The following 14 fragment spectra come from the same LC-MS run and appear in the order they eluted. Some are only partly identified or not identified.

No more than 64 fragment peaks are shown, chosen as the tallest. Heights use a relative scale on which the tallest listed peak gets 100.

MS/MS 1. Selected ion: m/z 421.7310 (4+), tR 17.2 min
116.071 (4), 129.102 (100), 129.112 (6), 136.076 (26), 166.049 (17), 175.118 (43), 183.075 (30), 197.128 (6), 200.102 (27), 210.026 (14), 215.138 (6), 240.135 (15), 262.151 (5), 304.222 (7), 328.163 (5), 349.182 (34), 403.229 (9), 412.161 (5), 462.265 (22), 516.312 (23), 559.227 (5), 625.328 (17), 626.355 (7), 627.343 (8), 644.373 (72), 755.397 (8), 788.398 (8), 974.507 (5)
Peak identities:
175.118 → y1 +R
262.151 → y2 +S
349.182 → y3 +S
462.265 → y4 +I
625.328 → y5 +Y
788.398 → y6 +Y
755.397 → b13^2+
215.138 → a2
129.112 → R immonium
136.076 → Y immonium
Potential peptides:
1) IEKKPDGKYYISSR (confidence 90%)
Formula: C76H122N20O23; Protein match: Venom protein (A0A646QFF7); Stretches of unproven order: I1-K8
Further peaks fit a co-eluting peptide: AQQIVER, charge 2, m/z 422.24; its peaks: b2 200.102, b3 328.163, y3 403.229, y4 516.312, y5 644.373

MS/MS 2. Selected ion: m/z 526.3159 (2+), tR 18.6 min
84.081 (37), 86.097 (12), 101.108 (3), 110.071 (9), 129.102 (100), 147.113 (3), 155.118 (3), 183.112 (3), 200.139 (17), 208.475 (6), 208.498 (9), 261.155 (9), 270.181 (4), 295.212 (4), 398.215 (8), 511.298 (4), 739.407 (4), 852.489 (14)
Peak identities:
147.113 → y1 +K
261.155 → y2 +N
398.215 → y3 +H
511.298 → y4 +L
739.407 → y6 +LD
852.489 → y7 +L
200.139 → b2 +AK
129.102 → y1-H2O
183.112 → b2-NH3
295.212 → b3-H2O
84.081 → K-NH3 immonium
86.097 → L/I immonium
101.108 → K immonium
110.071 → H immonium
Potential peptides:
1) AKLLDLHNK (confidence 50%)
2) AKILDIHNK (confidence 50%)

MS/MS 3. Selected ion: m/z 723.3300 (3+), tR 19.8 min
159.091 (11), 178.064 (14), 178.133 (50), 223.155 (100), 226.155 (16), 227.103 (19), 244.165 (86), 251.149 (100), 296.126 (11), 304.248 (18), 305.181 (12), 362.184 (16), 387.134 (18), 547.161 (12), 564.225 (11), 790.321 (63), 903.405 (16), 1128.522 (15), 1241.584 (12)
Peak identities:
244.165 → y2 +PK
564.225 → y4 +C(cam)C(cam)
790.321 → y6 +PE
903.405 → y7 +L
251.149 → b2 +HL
226.155 → y2-H2O
362.184 → b3-H2O
296.126 → b5-NH3^2+
223.155 → a2
227.103 → PE internal
387.134 → PEC(cam) internal
547.161 → PEC(cam)C(cam) internal
Potential peptides:
1) HLENNRC(cam)NQVLPEC(cam)C(cam)PK (confidence 90%)
Formula: C87H142N30O29S3; Protein match: SLPTX10 (A0A646QDC3); Stretches of unproven order: H1-L2, E3-V10, P12-E13, P16-K17

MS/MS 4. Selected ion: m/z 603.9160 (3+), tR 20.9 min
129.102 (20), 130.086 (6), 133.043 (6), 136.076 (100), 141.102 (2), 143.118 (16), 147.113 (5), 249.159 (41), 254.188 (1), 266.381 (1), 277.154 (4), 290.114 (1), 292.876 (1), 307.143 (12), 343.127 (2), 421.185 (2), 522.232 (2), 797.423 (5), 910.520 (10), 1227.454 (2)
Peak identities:
147.113 → y1 +K
307.143 → y2 +C(cam)
421.185 → y3 +N
522.232 → y4 +T
277.154 → b2 +YI
129.102 → y1-H2O
130.086 → y1-NH3
290.114 → y2-NH3
249.159 → a2
133.043 → C(cam) immonium
136.076 → Y immonium
Potential peptides:
1) YIYDNRDGC(cam)MTNC(cam)K (confidence 90%)
Formula: C73H112N22O26S3; Protein match: SLPTX10 (A0A646QDC6); Stretches of unproven order: Y1-I2, Y3-M10

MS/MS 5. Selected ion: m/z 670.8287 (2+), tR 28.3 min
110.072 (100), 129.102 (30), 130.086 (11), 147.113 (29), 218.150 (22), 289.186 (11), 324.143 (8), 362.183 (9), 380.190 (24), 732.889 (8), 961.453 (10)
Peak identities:
147.113 → y1 +K
218.150 → y2 +A
289.186 → y3 +A
961.453 → y8
380.190 → b3 +ELH
129.102 → y1-H2O
130.086 → y1-NH3
362.183 → b3-H2O
324.143 → HW internal
110.072 → H immonium
Potential peptides:
1) ELHWDEEIAAK (confidence 90%)
Formula: C60H89N15O20; Protein match: Cysteine-rich venom protein (A0A646QFR5); Stretches of unproven order: E1-H3, W4-I8

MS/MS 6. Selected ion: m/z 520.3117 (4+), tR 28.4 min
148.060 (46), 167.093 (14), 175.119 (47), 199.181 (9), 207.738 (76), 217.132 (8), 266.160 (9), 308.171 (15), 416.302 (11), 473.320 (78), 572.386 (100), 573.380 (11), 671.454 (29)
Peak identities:
175.119 → y1 +R
473.320 → y4 +GIK
572.386 → y5 +V
671.454 → y6 +V
308.171 → b3 +IGH
266.160 → HK internal
Potential peptides:
1) IGHKTKPSGPFGSLVVGIKR (confidence 90%)
Formula: C95H160N28O24; Stretches of unproven order: I1-H3, K4-L14, G17-K19

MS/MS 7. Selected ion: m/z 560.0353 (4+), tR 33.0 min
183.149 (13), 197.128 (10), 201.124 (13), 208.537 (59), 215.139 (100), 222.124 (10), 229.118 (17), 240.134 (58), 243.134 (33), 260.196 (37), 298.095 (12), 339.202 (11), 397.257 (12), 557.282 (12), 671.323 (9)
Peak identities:
260.196 → y2 +IK
397.257 → y3 +H
557.282 → y4 +C(cam)
671.323 → y5 +N
243.134 → b2 +IE
215.139 → a2
201.124 → VE-CO internal
229.118 → VE internal
298.095 → C(cam)H internal
Potential peptides:
1) IEKVEILRDFYC(cam)NC(cam)HIK (confidence 90%)
Formula: C99H157N27O28S2; Stretches of unproven order: I1-E2, K3-C12, I16-K17

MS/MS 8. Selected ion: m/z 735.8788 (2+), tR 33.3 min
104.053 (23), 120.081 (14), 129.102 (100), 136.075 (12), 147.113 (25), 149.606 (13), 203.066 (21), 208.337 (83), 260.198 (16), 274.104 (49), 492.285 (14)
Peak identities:
147.113 → y1 +K
260.198 → y2 +L
492.285 → y4 +TM
203.066 → b2 +SD
274.104 → b3 +A
129.102 → y1-H2O
104.053 → M immonium
120.081 → F immonium
Potential peptides:
1) SDAIKTTFDTMLK (confidence 90%)
Formula: C64H107N15O22S; Protein match: Venom Protein (A0A646QC78); Stretches of unproven order: S1-D2, I4-D9, T10-M11

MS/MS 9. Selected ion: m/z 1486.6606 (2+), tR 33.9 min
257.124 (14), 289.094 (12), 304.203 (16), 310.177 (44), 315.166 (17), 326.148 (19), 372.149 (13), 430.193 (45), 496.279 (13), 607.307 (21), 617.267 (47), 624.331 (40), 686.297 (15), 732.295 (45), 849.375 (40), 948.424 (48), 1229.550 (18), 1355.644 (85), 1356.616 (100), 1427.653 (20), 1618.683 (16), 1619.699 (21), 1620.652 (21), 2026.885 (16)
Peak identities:
310.177 → y2 +YK
496.279 → y4 +SV
624.331 → y5 +Q
1355.644 → y12
315.166 → b3 +KAD
430.193 → b4 +D
686.297 → b7 +GQA
849.375 → b8 +Y
948.424 → b9 +V
607.307 → y5-NH3
257.124 → GQA internal
289.094 → C(cam)Q internal
326.148 → PGGN internal
372.149 → QDQ internal
617.267 → PGGNYQ internal
Potential peptides:
1) KADDGQAYVFC(cam)QYAPGGNYQDQSVYK (confidence 90%)
Formula: C131H186N34O44S; Protein match: Cysteine-rich venom protein (A0A646QDZ6); Stretches of unproven order: K1-D3, G5-A7, F10-A14, P15-D21, S23-V24, Y25-K26

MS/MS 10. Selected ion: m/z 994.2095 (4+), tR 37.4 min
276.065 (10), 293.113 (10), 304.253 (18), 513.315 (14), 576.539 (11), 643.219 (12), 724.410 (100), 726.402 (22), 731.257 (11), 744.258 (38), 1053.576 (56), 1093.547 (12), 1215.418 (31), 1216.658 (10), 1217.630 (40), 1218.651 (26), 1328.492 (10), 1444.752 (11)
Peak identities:
513.315 → y4
724.410 → y6 +PN
1053.576 → y10
1216.658 → y11 +Y
276.065 → b2 +C(cam)D
643.219 → b5 +TEH
744.258 → b6 +T
293.113 → YE internal
Potential peptides:
1) C(cam)DTEHTPEEDLFTSKYEYVGENLYGGSKPNPLQR (confidence 60%)

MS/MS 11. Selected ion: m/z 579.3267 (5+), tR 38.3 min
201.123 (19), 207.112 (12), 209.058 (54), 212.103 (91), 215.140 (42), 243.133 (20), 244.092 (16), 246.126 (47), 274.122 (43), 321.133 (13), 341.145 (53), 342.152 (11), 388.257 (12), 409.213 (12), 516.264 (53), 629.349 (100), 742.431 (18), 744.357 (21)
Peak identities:
388.257 → y4
516.264 → b4
629.349 → b5 +L
742.431 → b6 +I
341.145 → PNE internal
Potential peptides:
1) LHHQLIPNEIEVEPRFPKDVLAGLK (confidence 60%)

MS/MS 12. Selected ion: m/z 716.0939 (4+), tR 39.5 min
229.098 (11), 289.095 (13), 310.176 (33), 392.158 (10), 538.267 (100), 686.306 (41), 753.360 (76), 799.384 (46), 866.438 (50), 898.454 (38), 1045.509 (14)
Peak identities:
310.176 → y2 +YK
538.267 → y4 +PM
753.360 → y6 +SQ
866.438 → y7 +L
686.306 → b7
799.384 → b8 +L
898.454 → b9 +V
1045.509 → b10 +F
229.098 → PM internal
289.095 → C(cam)Q internal
392.158 → PMY internal
Potential peptides:
1) KADDGQALVFC(cam)QYGTGGNILSQPMYK (confidence 90%)
Formula: C125H193N33O40S2; Stretches of unproven order: K1-A7, C11-I19, S21-Q22, P23-M24, Y25-K26

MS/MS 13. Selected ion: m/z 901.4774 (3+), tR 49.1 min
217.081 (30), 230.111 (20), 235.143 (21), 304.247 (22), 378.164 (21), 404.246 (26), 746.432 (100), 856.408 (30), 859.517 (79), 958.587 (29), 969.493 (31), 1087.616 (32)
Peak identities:
404.246 → y3 +KEK
746.432 → y6 +TQI
859.517 → y7 +I
958.587 → y8 +V
1087.616 → y9 +E
378.164 → b3 +YVD
856.408 → b7
969.493 → b8 +I
235.143 → a2
217.081 → SE internal
230.111 → TQ internal
Potential peptides:
1) YVDLHEVISELTSEEVITQIKEK (confidence 90%)
Formula: C120H196N28O42; Protein match: Scol-GGT (A0A646QD69); Stretches of unproven order: Y1-D3, L4-V7, S9-E14, T18-I20, K21-K23

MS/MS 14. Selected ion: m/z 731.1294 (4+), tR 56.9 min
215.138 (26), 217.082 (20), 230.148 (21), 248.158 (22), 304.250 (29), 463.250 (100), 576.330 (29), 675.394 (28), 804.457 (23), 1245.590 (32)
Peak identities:
248.158 → y2 +TK
463.250 → y4 +SQ
576.330 → y5 +I
675.394 → y6 +V
804.457 → y7 +E
1245.590 → b11
230.148 → y2-H2O
215.138 → LT internal
217.082 → SE internal
Potential peptides:
1) LGDERFVDLAEIISELTSEEVISQTK (confidence 60%)

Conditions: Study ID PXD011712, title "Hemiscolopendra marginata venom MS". Sample organism: Hemiscolopendra marginata. The protease here was trypsin. What were the spectra measured on? Q Exactive.